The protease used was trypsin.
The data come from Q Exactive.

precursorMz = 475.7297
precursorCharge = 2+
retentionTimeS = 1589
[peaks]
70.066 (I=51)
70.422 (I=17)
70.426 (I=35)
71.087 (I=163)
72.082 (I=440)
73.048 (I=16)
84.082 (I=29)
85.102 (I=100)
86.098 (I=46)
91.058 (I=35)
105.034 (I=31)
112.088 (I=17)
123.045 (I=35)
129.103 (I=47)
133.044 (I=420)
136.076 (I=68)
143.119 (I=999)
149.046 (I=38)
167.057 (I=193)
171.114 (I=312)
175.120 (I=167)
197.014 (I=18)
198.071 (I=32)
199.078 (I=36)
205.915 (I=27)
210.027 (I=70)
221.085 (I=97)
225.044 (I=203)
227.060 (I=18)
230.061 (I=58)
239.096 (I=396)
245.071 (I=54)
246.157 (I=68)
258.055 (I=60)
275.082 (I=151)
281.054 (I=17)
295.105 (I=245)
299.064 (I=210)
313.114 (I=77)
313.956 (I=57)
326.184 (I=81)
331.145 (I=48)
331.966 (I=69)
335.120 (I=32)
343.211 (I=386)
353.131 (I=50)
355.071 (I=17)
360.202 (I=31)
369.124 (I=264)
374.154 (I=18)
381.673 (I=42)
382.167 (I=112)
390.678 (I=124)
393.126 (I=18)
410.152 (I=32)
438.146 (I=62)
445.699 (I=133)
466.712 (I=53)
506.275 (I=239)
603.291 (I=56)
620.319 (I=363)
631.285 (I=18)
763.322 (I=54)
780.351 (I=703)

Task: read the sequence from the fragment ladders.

Precursor m/z 475.7297, charge 2+, neutral mass 949.445 Da.

y series, C-terminal end first, starting from the mass of water plus a proton (19.018):
y1 175.120: +156.102 = R
y2 246.157: +71.037 = A
y3 343.211: +97.054 = P
y4 506.275: +163.064 = Y
y5 620.319: +114.044 = N
y6 780.351: +160.032 = C(+57.02)
Difference between MH+ and the last y ion: 170.10 = possibly A + V, or G + L/I

b series, N-terminal residue first, counted from a proton (1.007):
b2 171.114: +170.107 = possibly A + V, or G + L/I
b3 331.145: +160.031 = C(+57.02)

From these steps alone: {170.107}C[+57.0215]NYPAR.

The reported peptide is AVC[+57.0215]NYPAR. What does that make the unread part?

- AV: calculated 170.106, observed 170.107
Total: 949.444 Da calculated, 949.445 Da from the precursor.

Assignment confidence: 99%
Explained peaks: 175.120 = y1, 246.157 = y2, 343.211 = y3, 506.275 = y4, 620.319 = y5, 780.351 = y6, 390.678 = y6++, 171.114 = b2, 331.145 = b3, 326.184 = y3-NH3, 603.291 = y5-NH3, 763.322 = y6-NH3, 382.167 = y6-NH3++, 143.119 = a2, 275.082 = int. C[+57.0215]N, 374.154 = int. VC[+57.0215]N, 438.146 = int. C[+57.0215]NY, 70.066 = imm P, 72.082 = imm V, 112.088 = imm R-NH3, 133.044 = imm C(cam), 136.076 = imm Y